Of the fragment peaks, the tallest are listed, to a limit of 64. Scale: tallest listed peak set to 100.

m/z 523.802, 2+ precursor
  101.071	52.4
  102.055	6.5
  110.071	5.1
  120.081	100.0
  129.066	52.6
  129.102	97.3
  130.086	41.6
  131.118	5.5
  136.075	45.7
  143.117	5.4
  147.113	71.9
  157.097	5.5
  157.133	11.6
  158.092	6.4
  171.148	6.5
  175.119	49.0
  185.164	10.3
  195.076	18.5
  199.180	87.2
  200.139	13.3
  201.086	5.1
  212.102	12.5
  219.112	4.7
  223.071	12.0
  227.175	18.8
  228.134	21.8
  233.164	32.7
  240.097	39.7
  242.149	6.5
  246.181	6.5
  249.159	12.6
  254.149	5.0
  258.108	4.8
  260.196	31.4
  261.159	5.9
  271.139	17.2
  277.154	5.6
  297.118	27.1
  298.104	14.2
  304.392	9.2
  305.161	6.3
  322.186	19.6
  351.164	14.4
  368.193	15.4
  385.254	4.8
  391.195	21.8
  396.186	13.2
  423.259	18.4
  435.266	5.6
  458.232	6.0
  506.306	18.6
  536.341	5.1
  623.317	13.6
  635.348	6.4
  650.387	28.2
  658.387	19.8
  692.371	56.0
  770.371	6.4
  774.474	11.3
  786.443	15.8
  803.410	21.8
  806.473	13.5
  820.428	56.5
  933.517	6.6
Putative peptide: LLQGEALFR
How sure: 99%
PTMs: none; Elemental formula: C48H79N13O13; Backbone bonds with an ion: 8 of 8; Precursor neutral mass: 1045.589 Da
Fragment matches:
  101.071	52.4 imm(Q)
  102.055	6.5 imm(E)
  110.071	5.1 ?
  120.081	100.0 imm(F)
  129.066	52.6 ?
  129.102	97.3 ?
  130.086	41.6 ?
  131.118	5.5 ?
  136.075	45.7 ?
  143.117	5.4 ?
  147.113	71.9 ?
  157.097	5.5 ?
  157.133	11.6 ?
  158.092	6.4 y1-NH3
  171.148	6.5 ?
  175.119	49.0 y1
  185.164	10.3 ?
  195.076	18.5 ?
  199.180	87.2 a2
  200.139	13.3 ?
  201.086	5.1 ?
  212.102	12.5 ?
  219.112	4.7 ?
  223.071	12.0 ?
  227.175	18.8 b2
  228.134	21.8 ?
  233.164	32.7 ?
  240.097	39.7 GEA-H2O internal
  242.149	6.5 ?
  246.181	6.5 ?
  249.159	12.6 ?
  254.149	5.0 ?
  258.108	4.8 GEA internal
  260.196	31.4 ?
  261.159	5.9 ?
  271.139	17.2 ?
  277.154	5.6 ?
  297.118	27.1 ?
  298.104	14.2 ?
  304.392	9.2 ?
  305.161	6.3 y2-NH3
  322.186	19.6 y2
  351.164	14.4 ?
  368.193	15.4 ?
  385.254	4.8 ?
  391.195	21.8 ?
  396.186	13.2 ?
  423.259	18.4 ?
  435.266	5.6 y3
  458.232	6.0 ?
  506.306	18.6 y4
  536.341	5.1 ?
  623.317	13.6 ?
  635.348	6.4 y5
  650.387	28.2 ?
  658.387	19.8 ?
  692.371	56.0 y6
  770.371	6.4 ?
  774.474	11.3 ?
  786.443	15.8 ?
  803.410	21.8 y7-NH3
  806.473	13.5 ?
  820.428	56.5 y7
  933.517	6.6 y8

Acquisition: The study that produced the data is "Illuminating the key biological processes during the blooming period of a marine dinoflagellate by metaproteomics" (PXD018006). The sample was taken from Prorocentrum donghaiense. Conditions of this sample: material: cells (field phytoplankton); setting: coastal sea, dinoflagellate bloom area; extract: tryptic peptides, high-pH reversed-phase fraction. Digestion enzyme: trypsin. MS/MS on Q Exactive HF, fragmentation by HCD.